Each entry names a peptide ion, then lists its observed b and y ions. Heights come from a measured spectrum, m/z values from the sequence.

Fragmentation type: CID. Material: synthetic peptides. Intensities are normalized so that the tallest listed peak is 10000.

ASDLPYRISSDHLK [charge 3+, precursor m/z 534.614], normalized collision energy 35
[159.076,167](b2) [199.132,74](y3²⁺) [260.197,28](y2) [274.103,1345](b3)
[300.161,163](y5²⁺) [343.677,99](y6²⁺) [387.187,1300](b4) [397.256,210](y3)
[400.219,46](y7²⁺) [402.206,184](b7²⁺) [458.748,221](b8²⁺) [478.270,418](y8²⁺)
[484.240,88](b5) [502.264,519](b9²⁺) [512.283,181](y4) [545.780,17](b10²⁺)
[559.801,285](y9²⁺) [599.315,572](y5) [603.293,82](b11²⁺) [608.328,10000](y10²⁺)
[647.304,113](b6) [664.870,1221](y11²⁺) [671.823,91](b12²⁺) [686.347,199](y6)
[722.383,5635](y12²⁺) [728.365,96](b13²⁺) [765.899,1084](y13²⁺) [799.431,144](y7)
[803.405,56](b7) [916.489,31](b8) [955.532,31](y8)

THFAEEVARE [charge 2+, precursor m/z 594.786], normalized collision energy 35
[239.114,3699](b2) [304.162,263](y2) [358.156,44](b6²⁺) [366.680,20](y6²⁺)
[375.199,492](y3) [386.182,2571](b3) [402.198,10](y7²⁺) [407.690,8](b7²⁺)
[443.209,10](b8²⁺) [457.219,599](b4) [474.267,777](y4) [521.259,3994](b9²⁺)
[544.262,1976](y9²⁺) [586.262,2345](b5) [603.310,914](y5) [715.305,573](b6)
[732.352,1486](y6) [803.389,4824](y7) [814.373,443](b7) [885.410,311](b8)
[950.458,10000](y8) [1041.511,44](b9) [1087.517,3](y9)

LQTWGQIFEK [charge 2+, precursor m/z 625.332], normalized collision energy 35
[242.150,2700](b2) [276.155,233](y2) [343.198,896](b3) [361.198,8](y6²⁺)
[423.224,1290](y3) [454.237,43](y7²⁺) [504.761,288](y8²⁺) [529.277,287](b4)
[536.308,674](y4) [568.790,461](y9²⁺) [586.298,144](b5) [664.366,363](y5)
[714.357,208](b6) [721.388,2778](y6) [827.441,505](b7) [907.467,3132](y7)
[974.509,239](b8) [1008.515,10000](y8) [1103.552,453](b9) [1136.573,29](y9)